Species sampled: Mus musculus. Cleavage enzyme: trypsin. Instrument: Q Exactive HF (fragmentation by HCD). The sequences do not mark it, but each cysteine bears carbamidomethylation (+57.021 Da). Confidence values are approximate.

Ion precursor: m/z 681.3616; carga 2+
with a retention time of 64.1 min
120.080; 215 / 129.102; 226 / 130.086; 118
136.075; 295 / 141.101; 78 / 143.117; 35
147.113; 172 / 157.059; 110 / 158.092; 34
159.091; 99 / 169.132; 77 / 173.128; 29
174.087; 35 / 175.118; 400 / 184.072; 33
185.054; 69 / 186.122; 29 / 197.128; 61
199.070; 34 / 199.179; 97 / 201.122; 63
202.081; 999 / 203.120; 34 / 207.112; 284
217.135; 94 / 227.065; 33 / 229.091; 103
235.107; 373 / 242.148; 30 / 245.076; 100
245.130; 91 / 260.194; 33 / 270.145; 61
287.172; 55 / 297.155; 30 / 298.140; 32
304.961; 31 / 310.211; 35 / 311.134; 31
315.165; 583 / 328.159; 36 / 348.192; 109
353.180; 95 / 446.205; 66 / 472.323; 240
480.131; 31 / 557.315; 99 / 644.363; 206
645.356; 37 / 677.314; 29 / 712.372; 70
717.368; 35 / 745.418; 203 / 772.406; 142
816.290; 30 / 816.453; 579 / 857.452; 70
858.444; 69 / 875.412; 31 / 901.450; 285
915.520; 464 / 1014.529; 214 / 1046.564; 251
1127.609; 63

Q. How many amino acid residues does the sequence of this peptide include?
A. 11 residues in total.

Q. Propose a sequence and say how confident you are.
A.
1) AYIIEQSPVWR, 95%

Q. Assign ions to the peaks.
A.
| m/z | ion |
|---|---|
| 136.075 | imm Y |
| 158.092 | y1-NH3 |
| 159.091 | imm W |
| 175.118 | y1 |
| 207.112 | a2 |
| 235.107 | b2 |
| 348.192 | b3 |
| 557.315 | y4 |
| 644.363 | y5 |
| 772.406 | y6 |
| 901.450 | y7 |
| 1014.529 | y8 |
| 1127.609 | y9 |
Further peaks fit a co-eluting peptide: SNLMVATGDLAIR [z=2] - b2 202.081, b3 315.165, b4 446.205, y4 472.323, y7 745.418, y8 816.453, y9 915.520, y10 1046.564